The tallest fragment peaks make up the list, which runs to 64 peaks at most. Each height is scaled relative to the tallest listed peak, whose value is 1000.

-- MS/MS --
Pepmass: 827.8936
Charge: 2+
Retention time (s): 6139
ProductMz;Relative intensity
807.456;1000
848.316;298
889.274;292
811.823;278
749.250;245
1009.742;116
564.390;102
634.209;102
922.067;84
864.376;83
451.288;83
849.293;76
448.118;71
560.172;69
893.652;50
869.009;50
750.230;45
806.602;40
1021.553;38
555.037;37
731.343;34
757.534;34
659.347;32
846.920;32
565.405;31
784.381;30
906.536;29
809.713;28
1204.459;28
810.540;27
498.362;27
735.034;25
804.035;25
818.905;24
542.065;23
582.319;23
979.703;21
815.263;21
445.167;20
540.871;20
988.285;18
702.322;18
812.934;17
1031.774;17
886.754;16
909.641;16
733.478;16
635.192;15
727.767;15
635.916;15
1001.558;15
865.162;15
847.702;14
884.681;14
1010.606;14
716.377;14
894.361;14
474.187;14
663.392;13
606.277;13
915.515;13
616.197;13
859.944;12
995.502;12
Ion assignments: 445.167: int. EEW | 616.197: b4-H2O+ | 634.209: b4+ | 749.250: b5+ | 807.456: y4+ | 818.905: p-H2O++ | 848.316: b6+ | 906.536: y5+ | 1021.553: y6+ | 1204.459: b9+
Top hit: (ac)-M(ox)EEWDVPQMK(tmtpro) (90%)
Molecular formula: C66[13C]7H112N14[15N]2O23S2
Matched intensity: 44%
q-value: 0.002
Protein's organism: Rattus norvegicus
Neutral mass: 1653.773 Da
Residues the ladder does not order: M1-W4, P7-M9

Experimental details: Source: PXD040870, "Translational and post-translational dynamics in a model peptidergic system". Organism of origin: Rattus norvegicus. Conditions of this sample: strain: Sprague Dawley; material: supraoptic nucleus (neuronal cell bodies); group: treatments mixed within TMT plex: control and 48 h water deprivation; fraction: 13. Protease: trypsin. Spectra were recorded on Orbitrap Fusion Lumos using CID fragmentation.